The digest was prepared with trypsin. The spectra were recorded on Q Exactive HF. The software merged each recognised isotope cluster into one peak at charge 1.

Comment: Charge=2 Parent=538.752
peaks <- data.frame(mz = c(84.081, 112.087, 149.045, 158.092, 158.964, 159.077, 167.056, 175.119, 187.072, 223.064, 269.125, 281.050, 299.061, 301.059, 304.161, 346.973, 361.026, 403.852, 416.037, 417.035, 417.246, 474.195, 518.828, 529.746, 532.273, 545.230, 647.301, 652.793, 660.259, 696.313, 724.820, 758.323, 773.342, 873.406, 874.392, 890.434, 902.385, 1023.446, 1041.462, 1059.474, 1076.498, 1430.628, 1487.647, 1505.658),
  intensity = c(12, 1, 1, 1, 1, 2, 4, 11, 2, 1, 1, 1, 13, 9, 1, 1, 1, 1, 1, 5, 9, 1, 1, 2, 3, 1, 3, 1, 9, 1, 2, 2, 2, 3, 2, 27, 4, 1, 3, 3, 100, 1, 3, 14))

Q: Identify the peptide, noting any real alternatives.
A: GESRDDIER
Estimated confidence: very strong, 99%

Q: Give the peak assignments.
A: immonium R-NH3 112.087, y1-NH3 158.092, a2 159.077, y1 175.119, b2 187.072, y2 304.161, y3 417.246, int SRDD 474.195, precursor-H2O^2+ 529.746, y4 532.273, b5 545.230, y5 647.301, b6 660.259, b7 773.342, y7-NH3 873.406, a8 874.392, y7 890.434, b8 902.385, precursor 1076.498

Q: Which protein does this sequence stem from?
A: Putative ammonia monooxygenase-associated protein (amoX, A0A060HKG4), residues 21 to 29.

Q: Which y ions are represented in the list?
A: y1, y2, y3, y4, y5 and y7.

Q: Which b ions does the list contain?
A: b2, b5, b6, b7 and b8.

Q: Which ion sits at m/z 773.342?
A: The identity of the m/z 773.342 peak is b7: the first 7 residues (GESRDDI), charge 1+.